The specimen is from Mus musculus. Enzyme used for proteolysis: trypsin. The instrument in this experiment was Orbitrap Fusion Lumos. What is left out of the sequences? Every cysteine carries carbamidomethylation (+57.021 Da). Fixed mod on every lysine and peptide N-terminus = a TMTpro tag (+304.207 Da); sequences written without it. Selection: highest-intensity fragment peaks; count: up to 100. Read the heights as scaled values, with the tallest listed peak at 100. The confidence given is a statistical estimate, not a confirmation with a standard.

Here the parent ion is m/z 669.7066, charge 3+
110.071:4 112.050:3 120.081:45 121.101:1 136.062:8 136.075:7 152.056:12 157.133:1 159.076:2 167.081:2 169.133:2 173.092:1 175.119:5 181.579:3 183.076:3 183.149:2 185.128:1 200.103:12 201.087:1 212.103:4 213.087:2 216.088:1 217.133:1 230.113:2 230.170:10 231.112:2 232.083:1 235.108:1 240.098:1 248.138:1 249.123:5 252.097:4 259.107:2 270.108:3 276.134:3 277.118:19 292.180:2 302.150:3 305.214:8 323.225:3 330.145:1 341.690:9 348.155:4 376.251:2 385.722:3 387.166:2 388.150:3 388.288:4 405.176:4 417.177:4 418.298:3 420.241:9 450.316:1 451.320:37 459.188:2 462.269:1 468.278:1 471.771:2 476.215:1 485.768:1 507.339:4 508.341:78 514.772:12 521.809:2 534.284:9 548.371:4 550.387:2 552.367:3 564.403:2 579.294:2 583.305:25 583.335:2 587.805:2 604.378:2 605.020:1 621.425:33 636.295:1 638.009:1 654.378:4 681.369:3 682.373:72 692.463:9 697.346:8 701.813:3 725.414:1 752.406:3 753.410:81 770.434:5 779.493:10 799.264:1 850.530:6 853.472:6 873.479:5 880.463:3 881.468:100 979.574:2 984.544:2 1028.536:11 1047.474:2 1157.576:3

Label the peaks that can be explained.
451.320 → y_1 +K
508.341 → y_2 +G
621.425 → y_3 +L
692.463 → y_4 +A
779.493 → y_5 +S
850.530 → y_6 +A
979.574 → y_7 +E
420.241 → b_1 +D
583.305 → b_2 +Y
682.373 → b_3 +V
753.410 → b_4 +A
881.468 → b_5 +Q
1028.536 → b_6 +F
1157.576 → b_7 +E
654.378 → a_3
725.414 → a_4
853.472 → a_5
157.133 → internal AL-CO
159.076 → internal AS
173.092 → internal EA-CO
183.076 → internal EA-H2O
185.128 → internal AL
200.103 → internal AQ
201.087 → internal EA
212.103 → internal ASA-H2O
230.113 → internal ASA
248.138 → internal QF-CO
249.123 → internal FE-CO
259.107 → internal FE-H2O
276.134 → internal QF
277.118 → internal FE
330.145 → internal FEA-H2O
348.155 → internal FEA
387.166 → internal QFE-H2O
405.176 → internal QFE
476.215 → internal AQFE
120.081 → Imm-F
136.075 → Imm-Y
305.214 → tag ion

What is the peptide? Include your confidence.
DYVAQFEASALGK
How sure: near certain

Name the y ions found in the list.
y1, y2, y3, y4, y5, y6 and y7.

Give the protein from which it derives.
Apolipoprotein A-I (APOA1, P15497, Bos taurus), residues 51 to 63.